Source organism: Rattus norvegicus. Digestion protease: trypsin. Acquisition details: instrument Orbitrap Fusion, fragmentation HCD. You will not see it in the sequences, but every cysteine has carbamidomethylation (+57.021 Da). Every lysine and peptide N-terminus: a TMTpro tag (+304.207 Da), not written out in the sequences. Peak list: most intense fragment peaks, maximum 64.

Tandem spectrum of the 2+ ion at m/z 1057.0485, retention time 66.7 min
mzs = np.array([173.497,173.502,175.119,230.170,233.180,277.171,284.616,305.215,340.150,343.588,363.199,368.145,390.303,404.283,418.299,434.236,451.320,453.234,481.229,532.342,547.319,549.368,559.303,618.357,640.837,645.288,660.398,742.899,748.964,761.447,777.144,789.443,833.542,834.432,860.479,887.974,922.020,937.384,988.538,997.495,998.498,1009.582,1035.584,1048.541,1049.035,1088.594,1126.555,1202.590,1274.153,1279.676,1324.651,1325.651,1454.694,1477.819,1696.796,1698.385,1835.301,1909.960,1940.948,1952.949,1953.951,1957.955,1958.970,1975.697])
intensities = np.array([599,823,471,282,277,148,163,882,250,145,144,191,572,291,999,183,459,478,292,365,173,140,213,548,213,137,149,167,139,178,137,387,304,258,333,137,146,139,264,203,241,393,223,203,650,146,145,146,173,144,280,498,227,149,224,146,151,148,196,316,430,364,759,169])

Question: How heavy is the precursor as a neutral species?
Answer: 2112.082 Da, i.e. (m/z − 1.00728) × 2.

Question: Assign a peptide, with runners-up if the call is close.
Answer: LNQEAQQYSEALASTR, probability 0.99

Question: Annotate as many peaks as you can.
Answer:
m/z 175.119: y1
m/z 305.215: whole tag
m/z 363.199: y3
m/z 390.303: a1
m/z 418.299: b1
m/z 434.236: y4
m/z 532.342: b2
m/z 547.319: y5
m/z 618.357: y6
m/z 660.398: b3
m/z 761.447: a4
m/z 789.443: b4
m/z 834.432: y8
m/z 860.479: b5
m/z 988.538: b6
m/z 997.495: y9
m/z 998.498: y9 isotope
m/z 1048.541: precursor-17(2+)
m/z 1324.651: y12

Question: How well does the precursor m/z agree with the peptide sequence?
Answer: Theory gives m/z 1057.0459; the error is then +2.5 ppm.

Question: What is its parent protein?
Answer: Golgi-associated plant pathogenesis-related protein 1 (Glipr2, A0A8I5ZKH6), residues 51 to 66.

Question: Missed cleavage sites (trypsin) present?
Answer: It has none.

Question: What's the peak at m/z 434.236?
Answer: m/z 434.236 represents y4, namely the last 4 residues (ASTR), charge 1+.